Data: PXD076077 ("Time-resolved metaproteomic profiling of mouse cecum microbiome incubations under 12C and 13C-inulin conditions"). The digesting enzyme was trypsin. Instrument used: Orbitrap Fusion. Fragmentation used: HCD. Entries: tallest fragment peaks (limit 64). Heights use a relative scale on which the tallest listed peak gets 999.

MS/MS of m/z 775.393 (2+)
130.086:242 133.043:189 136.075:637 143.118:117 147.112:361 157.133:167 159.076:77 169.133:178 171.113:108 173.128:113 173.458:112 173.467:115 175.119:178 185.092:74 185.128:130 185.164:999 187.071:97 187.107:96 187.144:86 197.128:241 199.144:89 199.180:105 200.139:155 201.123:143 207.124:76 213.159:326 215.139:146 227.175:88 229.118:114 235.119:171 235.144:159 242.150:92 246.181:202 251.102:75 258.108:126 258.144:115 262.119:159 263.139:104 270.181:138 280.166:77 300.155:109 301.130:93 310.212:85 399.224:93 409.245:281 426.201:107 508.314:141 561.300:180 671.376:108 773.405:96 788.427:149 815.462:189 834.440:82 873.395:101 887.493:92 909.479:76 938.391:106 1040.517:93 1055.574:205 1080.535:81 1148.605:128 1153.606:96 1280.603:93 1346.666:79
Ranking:
* IAGC(+57.02)GGFVNITQNAK [near certain]
Modifications: carbamidomethylation on C4
Elemental formula: C66H108N20O21S
Calculated mass: 1548.7719 Da
Bonds covered: 7 of 14
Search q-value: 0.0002
Neutral mass: 1548.771 Da
Fragment assignments: {"y1 +K": 147.112, "y5": 561.300, "y7 +NI": 788.427, "y8 +V": 887.493, "y11 +GGF": 1148.605, "b2 +IA": 185.128, "b3 +G": 242.150, "y1-NH3": 130.086, "y2-H2O": 200.139, "y2-NH3": 201.123, "a2": 157.133, "Imm-C(cam)": 133.043}